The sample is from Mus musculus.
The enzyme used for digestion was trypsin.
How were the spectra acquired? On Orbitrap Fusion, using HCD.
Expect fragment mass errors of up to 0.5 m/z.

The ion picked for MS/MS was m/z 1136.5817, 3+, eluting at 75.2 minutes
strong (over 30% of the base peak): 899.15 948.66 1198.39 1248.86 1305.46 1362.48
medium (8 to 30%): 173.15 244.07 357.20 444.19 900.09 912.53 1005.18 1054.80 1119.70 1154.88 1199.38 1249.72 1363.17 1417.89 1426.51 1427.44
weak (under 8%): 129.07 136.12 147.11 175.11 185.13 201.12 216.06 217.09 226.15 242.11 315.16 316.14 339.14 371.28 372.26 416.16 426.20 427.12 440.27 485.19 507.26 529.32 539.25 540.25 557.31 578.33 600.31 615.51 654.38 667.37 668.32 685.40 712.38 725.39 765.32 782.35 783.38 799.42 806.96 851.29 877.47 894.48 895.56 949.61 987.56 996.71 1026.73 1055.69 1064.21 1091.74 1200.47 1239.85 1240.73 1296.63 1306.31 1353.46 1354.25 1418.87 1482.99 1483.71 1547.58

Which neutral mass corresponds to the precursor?
3406.723 Da. Working: subtract the proton mass 1.00728 from the m/z, then multiply by 3.

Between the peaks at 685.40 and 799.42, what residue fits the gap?
The residue matching the gap of 114.02 is asparagine (N), residue mass 114.04.

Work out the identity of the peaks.
m/z 175.11: y1
m/z 244.07: y4++
m/z 615.51: y5
m/z 987.56: y8
m/z 899.15: y15++
m/z 948.66: y16++
m/z 1005.18: y17++
m/z 1154.88: y20++
m/z 1198.39: y21++
m/z 1248.86: y22++
m/z 1305.46: y23++
m/z 1362.48: y24++
m/z 1426.51: y25++
m/z 1482.99: y26++
m/z 201.12: b2
m/z 315.16: b3
m/z 444.19: b4
m/z 557.31: b5
m/z 685.40: b6
m/z 799.42: b7
m/z 912.53: b8
m/z 426.20: b4-H2O
m/z 427.12: b4-NH3
m/z 539.25: b5-H2O
m/z 667.37: b6-H2O
m/z 668.32: b6-NH3
m/z 782.35: b7-NH3
m/z 894.48: b8-H2O
m/z 173.15: a2
m/z 1054.80: y18++ or b19++
m/z 783.38: b7-NH3 13C

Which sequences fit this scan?
1. TVNELQNLTSAEVIVPRDQTPDENEEVIVR - 99%

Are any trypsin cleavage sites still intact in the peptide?
1, on the C-terminal side of R17.

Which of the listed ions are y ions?
y1, y4, y5, y8, y15, y16, y17, y20, y21, y22, y23, y24, y25 and y26.

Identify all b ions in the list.
b2, b3, b4, b5, b6, b7 and b8.

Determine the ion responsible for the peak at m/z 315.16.
The peak at m/z 315.16 is b3: the first 3 residues (TVN), charge 1+.